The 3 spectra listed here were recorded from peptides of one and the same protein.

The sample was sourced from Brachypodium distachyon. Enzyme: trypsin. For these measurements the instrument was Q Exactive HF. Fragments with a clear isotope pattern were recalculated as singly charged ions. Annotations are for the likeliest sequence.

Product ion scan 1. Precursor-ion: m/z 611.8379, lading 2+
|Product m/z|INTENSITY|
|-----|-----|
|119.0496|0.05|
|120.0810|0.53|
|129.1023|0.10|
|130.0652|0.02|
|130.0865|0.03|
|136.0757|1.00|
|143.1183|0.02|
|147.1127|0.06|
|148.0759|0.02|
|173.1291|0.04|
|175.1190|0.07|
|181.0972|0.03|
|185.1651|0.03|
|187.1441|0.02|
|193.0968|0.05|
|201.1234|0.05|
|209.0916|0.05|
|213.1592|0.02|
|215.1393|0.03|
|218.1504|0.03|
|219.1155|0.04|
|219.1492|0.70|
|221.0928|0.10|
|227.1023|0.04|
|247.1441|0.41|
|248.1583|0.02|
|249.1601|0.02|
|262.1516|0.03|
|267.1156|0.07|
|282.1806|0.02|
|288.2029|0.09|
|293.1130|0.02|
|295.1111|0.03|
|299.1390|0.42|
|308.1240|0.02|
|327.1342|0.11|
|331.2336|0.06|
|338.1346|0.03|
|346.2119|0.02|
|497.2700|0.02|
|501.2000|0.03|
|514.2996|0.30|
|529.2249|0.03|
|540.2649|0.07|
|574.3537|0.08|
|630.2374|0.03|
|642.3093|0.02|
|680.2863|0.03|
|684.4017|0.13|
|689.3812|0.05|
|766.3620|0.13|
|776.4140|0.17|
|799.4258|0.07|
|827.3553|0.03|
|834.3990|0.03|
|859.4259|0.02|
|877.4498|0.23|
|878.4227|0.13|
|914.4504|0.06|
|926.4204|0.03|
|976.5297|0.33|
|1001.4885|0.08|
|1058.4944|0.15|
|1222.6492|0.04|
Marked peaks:
y_1 +K	147.1127
y_2 +A	218.1504
y_3 +L	331.2336
y_6 +GSV	574.3537
y_7 +D	689.3812
y_8 +S	776.4140
y_10 +VT	976.5297
b_2 +FV	247.1441
b_3 +V	346.2119
y_1-H2O	129.1023
y_1-NH3	130.0865
y_2-NH3	201.1234
a_2	219.1492
int VL-CO	185.1651
int VL	213.1592
Imm-F	120.0810
Best hit: FVVTSDGSVLAK - firm

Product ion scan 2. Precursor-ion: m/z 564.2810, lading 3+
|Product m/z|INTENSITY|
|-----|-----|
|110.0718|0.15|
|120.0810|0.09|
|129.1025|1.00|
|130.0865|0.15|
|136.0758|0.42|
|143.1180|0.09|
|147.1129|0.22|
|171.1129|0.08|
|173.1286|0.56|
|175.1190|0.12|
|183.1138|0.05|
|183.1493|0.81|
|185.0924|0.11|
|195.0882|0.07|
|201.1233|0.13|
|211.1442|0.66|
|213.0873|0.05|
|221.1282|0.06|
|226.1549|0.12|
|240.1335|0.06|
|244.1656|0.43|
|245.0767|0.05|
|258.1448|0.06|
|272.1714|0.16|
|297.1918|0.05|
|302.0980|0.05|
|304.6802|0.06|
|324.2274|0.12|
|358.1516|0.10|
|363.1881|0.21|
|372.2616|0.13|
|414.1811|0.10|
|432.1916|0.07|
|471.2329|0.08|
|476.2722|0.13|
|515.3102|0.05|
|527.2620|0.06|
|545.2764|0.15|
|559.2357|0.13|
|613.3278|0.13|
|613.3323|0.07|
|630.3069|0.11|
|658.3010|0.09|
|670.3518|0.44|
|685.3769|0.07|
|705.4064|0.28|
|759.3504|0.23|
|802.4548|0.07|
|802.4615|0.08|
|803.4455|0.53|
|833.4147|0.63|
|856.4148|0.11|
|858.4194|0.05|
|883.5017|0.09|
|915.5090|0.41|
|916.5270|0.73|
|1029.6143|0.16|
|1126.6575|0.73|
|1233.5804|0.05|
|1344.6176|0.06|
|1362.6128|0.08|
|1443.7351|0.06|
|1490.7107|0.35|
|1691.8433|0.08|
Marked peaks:
y_1 +K	147.1129
y_3 +SE	363.1881
y_4 +I	476.2722
y_5 +H	613.3323
y_6 +G	670.3518
y_7 +Y	833.4147
y_11	1233.5804
y_12 +E	1362.6128
y_13 +K	1490.7107
b_2 +SL	201.1233
b_5++ +KEG	258.1448
b_6 +D	630.3069
b_7 +E	759.3504
b_8 +V	858.4194
y_1-H2O	129.1025
y_1-NH3	130.0865
y_12-H2O	1344.6176
b_2-H2O	183.1138
a_2	173.1286
int EGD	302.0980
int YGH	358.1516
int YGHI	471.2329
Imm-H	110.0718
Imm-Y	136.0758
Best hit: SLKEGDEVYGHISEK - firm

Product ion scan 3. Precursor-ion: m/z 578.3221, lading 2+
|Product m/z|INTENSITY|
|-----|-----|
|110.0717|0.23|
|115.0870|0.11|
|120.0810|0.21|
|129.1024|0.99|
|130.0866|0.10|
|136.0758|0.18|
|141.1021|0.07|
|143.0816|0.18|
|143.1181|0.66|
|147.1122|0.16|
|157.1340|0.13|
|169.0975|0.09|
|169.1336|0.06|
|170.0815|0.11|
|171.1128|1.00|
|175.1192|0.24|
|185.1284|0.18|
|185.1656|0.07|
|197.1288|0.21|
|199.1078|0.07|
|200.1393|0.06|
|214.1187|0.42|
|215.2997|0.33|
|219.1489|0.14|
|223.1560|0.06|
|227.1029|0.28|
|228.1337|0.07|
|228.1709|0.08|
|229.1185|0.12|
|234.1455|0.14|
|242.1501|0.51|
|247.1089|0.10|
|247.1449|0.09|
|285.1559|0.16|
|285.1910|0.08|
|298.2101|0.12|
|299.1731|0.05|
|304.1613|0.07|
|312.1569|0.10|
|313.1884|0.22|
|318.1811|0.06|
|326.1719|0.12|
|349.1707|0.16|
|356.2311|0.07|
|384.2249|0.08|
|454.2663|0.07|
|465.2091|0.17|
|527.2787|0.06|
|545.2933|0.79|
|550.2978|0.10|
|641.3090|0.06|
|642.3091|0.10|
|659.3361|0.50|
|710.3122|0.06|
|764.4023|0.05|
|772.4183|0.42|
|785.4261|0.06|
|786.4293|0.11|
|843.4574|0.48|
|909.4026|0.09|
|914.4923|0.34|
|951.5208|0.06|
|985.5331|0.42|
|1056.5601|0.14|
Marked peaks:
y_1 +K	147.1122
y_2 +S	234.1455
y_3 +D	349.1707
y_5 +PV	545.2933
y_6 +N	659.3361
y_7 +L	772.4183
y_8 +A	843.4574
y_9 +A	914.4923
y_10 +A	985.5331
y_11 +A	1056.5601
b_2 +VA	171.1128
b_3 +A	242.1501
b_4 +A	313.1884
b_5 +A	384.2249
y_1-H2O	129.1024
y_1-NH3	130.0866
y_5-H2O	527.2787
y_6-NH3	642.3091
a_2	143.1181
a_4	285.1910
a_5	356.2311
int AA-CO	115.0870
int AA	143.0816
int AL-CO	157.1340
int PV-CO	169.1336
int AL	185.1284
int PV	197.1288
int LN-CO	200.1393
int AAA	214.1187
int LN	228.1337
int AAAA	285.1559
int ALN	299.1731
int PVD	312.1569
Best hit: VAAAALNPVDSK - firm

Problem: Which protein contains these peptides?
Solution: Enoyl reductase (ER) domain-containing protein (LOC100825430, I1I6Q9).

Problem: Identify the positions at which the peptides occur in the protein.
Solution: VAAAALNPVDSK (110-121), SLKEGDEVYGHISEK (155-169), FVVTSDGSVLAK (326-337).

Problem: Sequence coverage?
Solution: That is 39 of 384 residues, so 10%.